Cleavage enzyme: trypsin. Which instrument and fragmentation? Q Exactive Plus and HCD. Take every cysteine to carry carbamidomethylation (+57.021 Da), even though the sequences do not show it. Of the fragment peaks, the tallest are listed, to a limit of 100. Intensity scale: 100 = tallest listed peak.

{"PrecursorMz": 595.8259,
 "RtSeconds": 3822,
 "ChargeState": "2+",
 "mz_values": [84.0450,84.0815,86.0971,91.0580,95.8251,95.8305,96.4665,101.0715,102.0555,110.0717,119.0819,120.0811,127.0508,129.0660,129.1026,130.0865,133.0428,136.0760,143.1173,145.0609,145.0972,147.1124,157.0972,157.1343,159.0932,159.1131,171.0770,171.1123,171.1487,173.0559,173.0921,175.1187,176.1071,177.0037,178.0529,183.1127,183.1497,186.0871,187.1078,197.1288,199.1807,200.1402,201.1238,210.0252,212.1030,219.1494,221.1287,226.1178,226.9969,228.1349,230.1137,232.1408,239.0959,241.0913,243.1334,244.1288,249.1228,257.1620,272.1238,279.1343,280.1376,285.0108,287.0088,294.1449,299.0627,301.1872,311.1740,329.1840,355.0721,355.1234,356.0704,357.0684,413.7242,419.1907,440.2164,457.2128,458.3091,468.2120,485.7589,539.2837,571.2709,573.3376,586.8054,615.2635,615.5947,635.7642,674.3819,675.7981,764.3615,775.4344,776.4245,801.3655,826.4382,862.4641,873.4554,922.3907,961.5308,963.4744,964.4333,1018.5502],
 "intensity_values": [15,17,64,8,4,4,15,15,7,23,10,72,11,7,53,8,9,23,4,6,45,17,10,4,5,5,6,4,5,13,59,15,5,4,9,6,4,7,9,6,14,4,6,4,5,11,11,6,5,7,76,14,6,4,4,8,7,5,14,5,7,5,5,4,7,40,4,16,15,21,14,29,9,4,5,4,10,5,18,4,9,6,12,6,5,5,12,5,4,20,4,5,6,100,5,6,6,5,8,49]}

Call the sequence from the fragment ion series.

Precursor m/z = 595.8259, charge = 2+, neutral mass = 1189.637 Da.

y ladder (C-terminus first), start = water + proton (19.018):
y1 175.1187: +156.1009 = R
y2 232.1408: +57.0221 = G
y4 458.3091: +226.1683 = maybe L/I + L/I
y5 573.3376: +115.0285 = D
y6 674.3819: +101.0443 = T
y7 775.4344: +101.0525 = T
y8 862.4641: +87.0297 = S
y9 961.5308: +99.0667 = V
y10 1018.5502: +57.0194 = G
From: last y ion; to: whole peptide (MH+); difference: 172.09 = possibly A + T

b-ion series, N-terminus onward, starting at 1.007 (a proton):
b2 173.0921: +172.0848 = possibly A + T
b3 230.1137: +57.0216 = G
b4 329.1840: +99.0703 = V

These singly charged ions give only part of the sequence: <gap 172.0848>GVSTTD<gap 226.1683>GR.

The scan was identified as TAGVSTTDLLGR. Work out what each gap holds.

TA accounts for the 172.0848 gap (calc. 172.085).
LL accounts for the 226.1683 gap (calc. 226.168).
Its calculated mass is 1189.630 Da, and the precursor gives 1189.637.

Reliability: confident, 99%
Annotated peaks: 862.4641 (y8) | 230.1137 (b3) | 86.0971 (immonium L/I) | 173.0921 (b2) | 1018.5502 (y10) | 145.0972 (a2) | 301.1872 (a4) | 775.4344 (y7) | 329.1840 (b4) | 175.1187 (y1) | 232.1408 (y2) | 674.3819 (y6) | 458.3091 (y4) | 244.1288 (int GVS) | 228.1349 (int AGV) | 226.1178 (int GVS-H2O) | 961.5308 (y9) | 573.3376 (y5) | 212.1030 (b3-H2O) | 311.1740 (b4-H2O)